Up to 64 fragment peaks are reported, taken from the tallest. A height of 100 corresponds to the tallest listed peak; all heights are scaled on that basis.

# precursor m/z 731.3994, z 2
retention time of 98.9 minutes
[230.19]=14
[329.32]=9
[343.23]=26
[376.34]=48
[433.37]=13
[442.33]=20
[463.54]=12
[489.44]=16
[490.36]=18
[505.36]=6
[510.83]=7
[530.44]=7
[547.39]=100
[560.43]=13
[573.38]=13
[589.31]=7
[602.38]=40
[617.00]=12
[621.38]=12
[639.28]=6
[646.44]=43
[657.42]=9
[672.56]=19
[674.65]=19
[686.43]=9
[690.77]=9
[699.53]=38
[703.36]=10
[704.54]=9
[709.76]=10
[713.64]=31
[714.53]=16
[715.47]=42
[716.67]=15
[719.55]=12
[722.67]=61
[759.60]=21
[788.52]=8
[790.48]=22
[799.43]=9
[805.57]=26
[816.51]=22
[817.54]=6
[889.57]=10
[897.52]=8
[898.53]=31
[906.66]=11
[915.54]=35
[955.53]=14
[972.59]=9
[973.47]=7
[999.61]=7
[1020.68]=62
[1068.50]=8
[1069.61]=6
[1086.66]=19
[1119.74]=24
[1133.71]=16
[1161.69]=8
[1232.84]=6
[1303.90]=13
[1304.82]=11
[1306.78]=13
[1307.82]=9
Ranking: {"NDIVNM(ox)LVGNK(tmt)": "99%"}
Modifications: oxidation on M6 and a TMT 6/10/11-plex tag on K11
Formula: C59[13C]4H109N16[15N]O20S
Calculated monoisotopic mass: 1460.7860 Da
Precursor mass error: -1.2 ppm
Bond coverage: 10 of 10
Taxon: Homo sapiens
Residues the ladder does not order: none
Peak identities:
- 230.19: b2
- 343.23: b3
- 376.34: y1
- 442.33: b4
- 490.36: y2
- 510.83: y7^2
- 530.44: y3-NH3
- 547.39: y3
- 560.43: y8^2
- 617.00: y9^2
- 646.44: y4
- 674.65: y10^2
- 686.43: b6-NH3
- 703.36: b6
- 722.67: precursor-H2O^2
- 759.60: y5
- 788.52: a7
- 799.43: b7-NH3
- 816.51: b7
- 817.54: b7+i
- 889.57: y6-NH3
- 897.52: b8-H2O
- 898.53: b8-NH3
- 906.66: y6
- 915.54: b8
- 955.53: b9-NH3
- 972.59: b9
- 1020.68: y7
- 1068.50: b10-H2O
- 1086.66: b10
- 1119.74: y8
- 1232.84: y9

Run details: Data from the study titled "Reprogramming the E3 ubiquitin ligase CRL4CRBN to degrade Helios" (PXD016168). Organism: Homo sapiens. Conditions of this sample: run type: fraction series; strain: Jurkat; material: cells; health: T-cell acute lymphoblastic leukemia cell line; time: 4 hours; tmt channels: vehicle (DMSO) x3, ALV1 1 µM, ALV2 1 µM; fraction: 21. Cleaved with trypsin. The measurements used Orbitrap Fusion Lumos as the mass spectrometer and CID for fragmentation. Fragments were measured at unit resolution, so match them within 0.5 m/z.